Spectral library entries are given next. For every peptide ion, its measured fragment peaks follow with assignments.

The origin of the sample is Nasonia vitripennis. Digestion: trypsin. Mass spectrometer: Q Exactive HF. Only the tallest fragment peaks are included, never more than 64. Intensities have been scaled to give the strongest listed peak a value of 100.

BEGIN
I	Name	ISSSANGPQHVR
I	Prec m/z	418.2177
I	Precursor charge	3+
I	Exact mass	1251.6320
m/e	rel_int (%)	label
87.100	16
102.055	8
110.071	18	Imm-H
120.081	14
129.102	79
136.075	6
143.118	7
147.076	18	internal SS-CO
147.112	30
149.023	13
157.061	15	internal SS-H2O
157.133	75
158.093	13	y1-NH3+
159.076	6	internal SA
173.128	54	a2+
175.071	21	internal SS
175.119	56	y1+
183.112	6	b2-H2O+
185.128	71
201.123	27	b2+
207.112	23
226.081	7
228.098	18
240.133	21
244.093	21
256.165	7
274.186	31	y2+
275.171	6
303.213	18
315.129	15
318.681	13	y5++
347.193	18	y6++
349.184	8
367.679	7
386.695	6
387.191	14
404.213	17	y7++
408.246	12
411.245	29	y3+
431.218	7	y8-NH3++
439.732	17	y8++
462.264	13
474.736	7	y9-NH3++
483.248	18	y9++
518.250	16	y10-NH3++
526.763	21	y10++
532.280	18
561.769	8	y11-NH3++
570.280	31	y11++
575.350	7
576.354	31
580.343	23
591.322	22
602.363	17
636.353	41	y5+
651.382	100
653.375	7
693.378	67	y6+
722.418	52
734.336	6
790.385	6
807.422	46	y7+
878.456	20	y8+
965.489	8	y9+
END
P(correct): 0.99